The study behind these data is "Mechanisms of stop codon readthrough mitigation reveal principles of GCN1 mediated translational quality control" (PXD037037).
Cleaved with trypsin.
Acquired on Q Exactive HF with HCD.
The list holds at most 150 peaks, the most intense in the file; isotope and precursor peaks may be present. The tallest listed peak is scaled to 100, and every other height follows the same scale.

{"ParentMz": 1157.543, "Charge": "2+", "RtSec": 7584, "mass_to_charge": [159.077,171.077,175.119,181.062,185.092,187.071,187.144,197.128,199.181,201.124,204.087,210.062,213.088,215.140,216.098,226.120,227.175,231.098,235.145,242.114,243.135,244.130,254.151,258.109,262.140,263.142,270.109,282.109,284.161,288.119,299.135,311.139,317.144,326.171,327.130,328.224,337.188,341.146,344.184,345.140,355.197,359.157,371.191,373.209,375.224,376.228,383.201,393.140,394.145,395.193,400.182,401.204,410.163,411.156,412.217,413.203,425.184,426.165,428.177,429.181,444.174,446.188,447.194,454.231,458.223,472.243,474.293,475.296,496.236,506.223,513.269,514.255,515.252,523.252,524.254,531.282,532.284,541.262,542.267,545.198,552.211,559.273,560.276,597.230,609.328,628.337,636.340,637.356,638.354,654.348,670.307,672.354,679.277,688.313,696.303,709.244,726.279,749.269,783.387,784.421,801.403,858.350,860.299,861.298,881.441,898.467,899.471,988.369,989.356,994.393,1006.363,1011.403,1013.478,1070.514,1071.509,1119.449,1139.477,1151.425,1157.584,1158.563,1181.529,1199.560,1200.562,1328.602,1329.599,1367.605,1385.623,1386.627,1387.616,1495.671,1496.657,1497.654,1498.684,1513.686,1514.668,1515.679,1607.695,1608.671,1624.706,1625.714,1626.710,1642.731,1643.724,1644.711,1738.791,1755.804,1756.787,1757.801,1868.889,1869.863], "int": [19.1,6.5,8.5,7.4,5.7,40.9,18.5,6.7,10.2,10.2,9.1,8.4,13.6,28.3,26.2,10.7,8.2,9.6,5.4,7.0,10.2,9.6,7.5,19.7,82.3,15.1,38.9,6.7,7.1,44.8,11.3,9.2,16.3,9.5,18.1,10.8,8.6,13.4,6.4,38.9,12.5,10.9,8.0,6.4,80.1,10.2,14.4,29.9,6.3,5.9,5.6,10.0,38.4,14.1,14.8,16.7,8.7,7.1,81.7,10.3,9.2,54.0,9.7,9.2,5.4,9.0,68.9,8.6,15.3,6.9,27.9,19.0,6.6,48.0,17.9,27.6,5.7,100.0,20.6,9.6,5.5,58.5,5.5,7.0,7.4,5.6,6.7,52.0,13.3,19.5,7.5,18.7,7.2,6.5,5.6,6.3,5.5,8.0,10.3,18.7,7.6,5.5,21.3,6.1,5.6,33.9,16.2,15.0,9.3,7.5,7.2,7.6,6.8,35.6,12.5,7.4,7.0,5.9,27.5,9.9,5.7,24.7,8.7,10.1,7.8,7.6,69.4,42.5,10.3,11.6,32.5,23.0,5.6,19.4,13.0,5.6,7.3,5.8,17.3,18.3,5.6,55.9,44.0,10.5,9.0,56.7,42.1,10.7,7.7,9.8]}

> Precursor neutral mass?
2313.071 Da, calculated as (m/z − 1.00728) × 2.

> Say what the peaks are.
| m/z | ion |
|---|---|
| 262.140 | y2 |
| 375.224 | y3 |
| 474.293 | y4 |
| 637.356 | y5 |
| 784.421 | y6 |
| 898.467 | y7 |
| 1070.514 | y9 |
| 1199.560 | y10 |
| 1328.602 | y11 |
| 1385.623 | y12 |
| 1513.686 | y13 |
| 1642.731 | y14 |
| 1755.804 | y15 |
| 1868.889 | y16 |
| 159.077 | b2 |
| 216.098 | b3 |
| 345.140 | b4 |
| 446.188 | b5 |
| 559.273 | b6 |
| 672.354 | b7 |
| 801.403 | b8 |
| 244.130 | y2-H2O |
| 881.441 | y7-NH3 |
| 1367.605 | y12-H2O |
| 1495.671 | y13-H2O |
| 1496.657 | y13-NH3 |
| 1624.706 | y14-H2O |
| 1738.791 | y15-NH3 |
| 327.130 | b4-H2O |
| 428.177 | b5-H2O |
| 541.262 | b6-H2O |
| 654.348 | b7-H2O |
| 783.387 | b8-H2O |
| 317.144 | a4 |
| 531.282 | a6 |
| 187.071 | internal GE |
| 187.144 | internal TI-CO |
| 197.128 | internal TI-H2O |
| 199.181 | internal II-CO |
| 213.088 | internal ET-H2O |
| 215.140 | internal TI |
| 227.175 | internal II |
| 231.098 | internal ET |
| 243.135 | internal IE |
| 258.109 | internal EQ |
| 270.109 | internal GET-H2O |
| 288.119 | internal GET |
| 311.139 | internal FY |
| 326.171 | internal ETI-H2O |
| 328.224 | internal TII |
| 344.184 | internal ETI |
| 359.157 | internal AGET |
| 371.191 | internal IEQ |
| 401.204 | internal GETI |
| 425.184 | internal NFY |
| 444.174 | internal EQGE |
| 524.254 | internal NFYV |
| 263.142 | y2 isotope |
| 376.228 | y3 isotope |
| 429.181 | b5-H2O isotope |
| 447.194 | b5 isotope |
| 475.296 | y4 isotope |
| 532.284 | a6 isotope |
| 542.267 | b6-H2O isotope |
| 560.276 | b6 isotope |
| 638.354 | y5 isotope |
| 899.471 | y7 isotope |
| 1071.509 | y9 isotope |
| 1200.562 | y10 isotope |
| 1329.599 | y11 isotope |
| 1386.627 | y12 isotope |
| 1497.654 | y13-NH3 isotope |
| 1625.714 | y14-H2O isotope |
| 1626.710 | y14-H2O 2nd isotope |
| 1643.724 | y14 isotope |

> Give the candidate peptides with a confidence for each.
{"SAGETIIEQGEEGDNFYVIDK": 0.99}

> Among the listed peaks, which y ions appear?
y2, y3, y4, y5, y6, y7, y9, y10, y11, y12, y13, y14, y15 and y16.

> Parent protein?
cAMP-dependent protein kinase regulatory subunit (kin-2, P30625, Caenorhabditis elegans), residues 144 to 164.

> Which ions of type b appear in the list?
b2, b3, b4, b5, b6, b7 and b8.